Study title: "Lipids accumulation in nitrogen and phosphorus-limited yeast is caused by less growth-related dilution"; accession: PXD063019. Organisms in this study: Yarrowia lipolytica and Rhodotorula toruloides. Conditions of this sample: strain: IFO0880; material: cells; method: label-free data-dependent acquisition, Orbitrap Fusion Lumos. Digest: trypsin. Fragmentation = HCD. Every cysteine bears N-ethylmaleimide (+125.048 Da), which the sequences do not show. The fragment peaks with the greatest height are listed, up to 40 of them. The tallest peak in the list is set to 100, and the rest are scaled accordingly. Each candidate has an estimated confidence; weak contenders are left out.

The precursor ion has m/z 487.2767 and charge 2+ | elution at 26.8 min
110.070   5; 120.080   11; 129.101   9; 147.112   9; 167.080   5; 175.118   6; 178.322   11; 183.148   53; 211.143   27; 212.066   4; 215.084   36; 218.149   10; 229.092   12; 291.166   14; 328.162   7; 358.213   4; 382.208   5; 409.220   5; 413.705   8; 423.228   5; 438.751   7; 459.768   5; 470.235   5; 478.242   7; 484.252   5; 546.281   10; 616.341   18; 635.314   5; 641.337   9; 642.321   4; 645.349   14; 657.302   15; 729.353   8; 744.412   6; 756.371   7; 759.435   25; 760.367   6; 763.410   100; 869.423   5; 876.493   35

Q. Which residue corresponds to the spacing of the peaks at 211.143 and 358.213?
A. The gap equals 147.070 and corresponds to phenylalanine (F), which has a residue mass of 147.068.

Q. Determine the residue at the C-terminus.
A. Lysine, i.e. K.

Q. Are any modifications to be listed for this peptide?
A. No, nothing to report.

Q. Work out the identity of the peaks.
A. 147.11 (y1), 616.34 (y5), 763.41 (y6), 382.21 (y6^2), 876.49 (y7), 438.75 (y7^2), 211.14 (b2), 358.21 (b3), 129.10 (y1-H2O), 183.15 (a2), 470.24 (int ESRP), 120.08 (immonium F)

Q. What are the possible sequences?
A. PLFESRPK
Conf.: 90%

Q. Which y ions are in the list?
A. y1, y5, y6 and y7.

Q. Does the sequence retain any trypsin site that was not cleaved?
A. None were missed.

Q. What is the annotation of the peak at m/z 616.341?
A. Ion: y5. m/z: 616.341. Corresponds to the last 5 residues (ESRPK), charge 1+.